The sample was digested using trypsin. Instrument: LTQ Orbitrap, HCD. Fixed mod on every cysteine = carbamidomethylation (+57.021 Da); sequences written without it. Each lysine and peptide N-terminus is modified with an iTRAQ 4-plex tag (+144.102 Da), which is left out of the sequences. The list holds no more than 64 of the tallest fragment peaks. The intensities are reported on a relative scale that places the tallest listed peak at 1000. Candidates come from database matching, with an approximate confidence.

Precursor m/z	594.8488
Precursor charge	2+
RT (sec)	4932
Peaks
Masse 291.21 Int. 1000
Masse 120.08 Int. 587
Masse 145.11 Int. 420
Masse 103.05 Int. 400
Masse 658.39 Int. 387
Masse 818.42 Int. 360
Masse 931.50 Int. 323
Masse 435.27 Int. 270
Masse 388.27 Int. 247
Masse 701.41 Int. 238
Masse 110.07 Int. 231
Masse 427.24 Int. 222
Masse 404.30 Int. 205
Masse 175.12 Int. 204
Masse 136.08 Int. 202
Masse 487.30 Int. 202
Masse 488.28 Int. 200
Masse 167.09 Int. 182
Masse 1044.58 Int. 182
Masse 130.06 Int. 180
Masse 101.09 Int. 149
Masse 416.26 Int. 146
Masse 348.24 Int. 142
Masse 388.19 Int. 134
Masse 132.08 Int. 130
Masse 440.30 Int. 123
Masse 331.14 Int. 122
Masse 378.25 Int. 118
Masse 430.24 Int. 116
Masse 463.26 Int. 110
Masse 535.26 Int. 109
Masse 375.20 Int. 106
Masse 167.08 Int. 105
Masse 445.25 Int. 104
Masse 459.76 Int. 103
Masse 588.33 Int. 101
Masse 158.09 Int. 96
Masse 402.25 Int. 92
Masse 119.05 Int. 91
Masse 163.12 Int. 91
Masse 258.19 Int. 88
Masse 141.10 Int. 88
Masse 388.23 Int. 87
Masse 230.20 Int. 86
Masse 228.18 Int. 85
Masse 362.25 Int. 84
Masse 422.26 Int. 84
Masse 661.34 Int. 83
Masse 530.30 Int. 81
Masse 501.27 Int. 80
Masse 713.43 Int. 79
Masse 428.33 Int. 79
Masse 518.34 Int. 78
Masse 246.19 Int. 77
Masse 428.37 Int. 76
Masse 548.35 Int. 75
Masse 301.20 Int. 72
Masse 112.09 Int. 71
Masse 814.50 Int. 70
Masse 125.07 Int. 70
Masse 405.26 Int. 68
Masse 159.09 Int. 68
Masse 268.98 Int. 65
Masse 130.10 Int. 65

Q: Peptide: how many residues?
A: It has 9 residues.

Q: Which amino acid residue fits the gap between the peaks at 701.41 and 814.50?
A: The spacing of 113.09 matches leucine or isoleucine (L/I), whose residue mass is 113.08.

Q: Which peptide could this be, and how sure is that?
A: LLCGLLAER
Reliability: 99%

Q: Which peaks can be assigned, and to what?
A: Imm-R-NH3 (112.09) | tag ion (145.11) | y1-NH3+ (158.09) | y1+ (175.12) | a1+ (230.20) | b1+ (258.19) | int LCG (331.14) | y3+ (375.20) | y4+ (488.28) | b4+ (588.33) | y6+ (658.39) | b5+ (701.41) | b6+ (814.50) | y7+ (818.42) | y8+ (931.50)

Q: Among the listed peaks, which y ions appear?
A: y1, y3, y4, y6, y7 and y8.

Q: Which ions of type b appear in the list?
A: b1, b4, b5 and b6.

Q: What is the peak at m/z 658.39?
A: The identity of the m/z 658.39 peak is y6+: the last 6 residues (GLLAER), charge 1+.

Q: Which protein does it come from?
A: Macrophage migration inhibitory factor (MIF, P14174), residues 79 to 87.